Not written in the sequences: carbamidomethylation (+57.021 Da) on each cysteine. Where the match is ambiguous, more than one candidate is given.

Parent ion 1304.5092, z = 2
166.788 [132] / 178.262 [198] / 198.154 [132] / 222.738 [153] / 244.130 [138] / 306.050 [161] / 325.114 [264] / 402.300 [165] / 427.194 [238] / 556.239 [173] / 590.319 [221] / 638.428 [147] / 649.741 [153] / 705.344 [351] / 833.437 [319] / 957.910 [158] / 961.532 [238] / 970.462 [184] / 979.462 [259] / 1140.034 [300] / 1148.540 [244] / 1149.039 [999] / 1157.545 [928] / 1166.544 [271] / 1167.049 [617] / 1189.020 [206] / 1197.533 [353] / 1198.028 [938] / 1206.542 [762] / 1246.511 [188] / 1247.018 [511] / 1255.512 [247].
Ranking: not identified
Precursor neutral mass: 2607.004 Da

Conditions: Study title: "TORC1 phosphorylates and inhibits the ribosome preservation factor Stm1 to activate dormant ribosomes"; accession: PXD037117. The study covers Saccharomyces cerevisiae and Homo sapiens. Sample conditions: extract: phosphopeptides (Fe(III)-IMAC enrichment). Acquisition instrument: Orbitrap Fusion Lumos.